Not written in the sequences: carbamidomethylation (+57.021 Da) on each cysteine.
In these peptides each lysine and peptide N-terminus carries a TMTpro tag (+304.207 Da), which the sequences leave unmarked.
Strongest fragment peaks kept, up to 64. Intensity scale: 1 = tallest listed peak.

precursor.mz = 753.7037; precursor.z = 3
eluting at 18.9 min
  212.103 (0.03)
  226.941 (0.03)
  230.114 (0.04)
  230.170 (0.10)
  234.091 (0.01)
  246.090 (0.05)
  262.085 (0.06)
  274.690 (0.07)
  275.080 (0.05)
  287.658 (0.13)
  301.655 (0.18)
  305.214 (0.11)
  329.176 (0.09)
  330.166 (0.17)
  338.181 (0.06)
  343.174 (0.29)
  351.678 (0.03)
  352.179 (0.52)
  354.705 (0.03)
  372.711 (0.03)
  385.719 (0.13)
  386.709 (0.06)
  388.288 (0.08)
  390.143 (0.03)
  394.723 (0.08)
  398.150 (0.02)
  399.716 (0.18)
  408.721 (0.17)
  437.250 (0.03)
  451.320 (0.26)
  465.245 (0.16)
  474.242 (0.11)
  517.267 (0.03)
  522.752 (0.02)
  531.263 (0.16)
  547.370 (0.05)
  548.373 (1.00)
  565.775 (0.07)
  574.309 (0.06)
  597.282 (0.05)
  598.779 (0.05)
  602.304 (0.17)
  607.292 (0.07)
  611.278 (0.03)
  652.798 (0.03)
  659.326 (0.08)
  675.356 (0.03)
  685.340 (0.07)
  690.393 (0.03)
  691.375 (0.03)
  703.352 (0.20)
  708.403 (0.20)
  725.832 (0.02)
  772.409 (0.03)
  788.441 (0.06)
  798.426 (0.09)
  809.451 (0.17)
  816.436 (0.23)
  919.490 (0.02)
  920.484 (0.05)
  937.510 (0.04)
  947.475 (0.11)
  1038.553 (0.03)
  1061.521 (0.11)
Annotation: y1 451.32; y2 548.37; y2(2+) 274.69; y3 708.40; y3(2+) 354.71; y4 809.45; y5 937.51; y6 1038.55; b1 465.25; b2 602.30; b2(2+) 301.66; b3 703.35; b3(2+) 352.18; b4 816.44; b4(2+) 408.72; b5 947.48; b5(2+) 474.24; b6 1061.52; b6(2+) 531.26; b7(2+) 611.28; b9(2+) 725.83; y3-H2O 690.39; y3-NH3 691.38; y5-NH3 920.48; b3-H2O 685.34; b3-H2O(2+) 343.17; b4-H2O 798.43; b4-H2O(2+) 399.72; b6-NH3(2+) 522.75; b8-H2O(2+) 652.80; a1 437.25; a2 574.31; a3 675.36; a4 788.44; int. TQ-H2O 212.10; int. TQ 230.11; int. CT-CO 234.09; int. MN 246.09; int. CT 262.09; int. NC 275.08; int. CTQ 390.14; intact tag 305.21
Putative IDs:
  CHTIMNCTQTCPK (almost certain)
PTMs: only the fixed ones
Molecular formula: C80[13C]14H157N23[15N]4O28S4
Mass error: -1.4 ppm
Explained intensity: 79%
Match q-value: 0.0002
Protein: Succinate dehydrogenase [ubiquinone] iron-sulfur subunit, mitochondrial (Sdhb, Q9CQA3)
Residues: 245-257
Species: Mus musculus

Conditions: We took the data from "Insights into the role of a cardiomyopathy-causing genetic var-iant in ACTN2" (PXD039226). organism=Mus musculus. Recorded for this sample: strain: C57BL/6J; material: embryonic heart ventricle; time: embryonic day 15.5; multiplexed genotypes: wild type and homozygous Actn2 p.Met228Thr (6 each). Proteins were proteolysed with trypsin. The spectra were recorded on Q Exactive HF.